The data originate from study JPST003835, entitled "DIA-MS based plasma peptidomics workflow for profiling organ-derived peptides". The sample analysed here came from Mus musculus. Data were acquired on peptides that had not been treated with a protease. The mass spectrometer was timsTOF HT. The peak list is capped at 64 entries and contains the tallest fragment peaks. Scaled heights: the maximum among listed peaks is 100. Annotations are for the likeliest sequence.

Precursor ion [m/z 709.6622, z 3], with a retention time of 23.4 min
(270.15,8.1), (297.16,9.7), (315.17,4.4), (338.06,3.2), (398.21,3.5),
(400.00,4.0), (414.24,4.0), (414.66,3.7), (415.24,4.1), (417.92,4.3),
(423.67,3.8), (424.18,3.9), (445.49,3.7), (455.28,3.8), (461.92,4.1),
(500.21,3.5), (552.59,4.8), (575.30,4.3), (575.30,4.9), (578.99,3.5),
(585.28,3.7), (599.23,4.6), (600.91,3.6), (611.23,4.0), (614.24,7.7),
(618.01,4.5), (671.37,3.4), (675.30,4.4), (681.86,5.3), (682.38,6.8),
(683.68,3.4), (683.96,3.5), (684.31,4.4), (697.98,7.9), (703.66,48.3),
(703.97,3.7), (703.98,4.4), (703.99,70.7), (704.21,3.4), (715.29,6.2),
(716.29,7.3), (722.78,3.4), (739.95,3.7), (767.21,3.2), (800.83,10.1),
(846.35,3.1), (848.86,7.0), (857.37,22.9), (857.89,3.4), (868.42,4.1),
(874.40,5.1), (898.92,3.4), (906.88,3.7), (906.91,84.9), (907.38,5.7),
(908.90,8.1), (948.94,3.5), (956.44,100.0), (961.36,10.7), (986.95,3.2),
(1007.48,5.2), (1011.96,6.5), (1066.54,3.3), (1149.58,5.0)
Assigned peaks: y5 614.24, y6 715.29, y7 2+ 423.67, y8 961.36, y12 2+ 722.78, y13 2+ 800.83, y14 2+ 857.37, y15 2+ 906.91, y16 2+ 956.44, b4 414.24, y7-H2O 2+ 414.66, y14-NH3 2+ 848.86, b3-H2O 297.16, b10-NH3 2+ 575.30, parent-H2O 3+ 703.66, parent-NH3 3+ 703.99, internal PQEED 599.23
Putative peptide: NTVVIRPQEEDMTDDLDH
Estimated confidence: 99%
Modifications: none | Molecular formula: C87H139N25O35S | Precursor error: +2.9 ppm | Matched intensity: 66% | Cleavages seen: 9 of 17 | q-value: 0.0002 | Organism: Mus musculus | Residues whose order the peaks leave open: N1-T2, P7-E10, D14-H18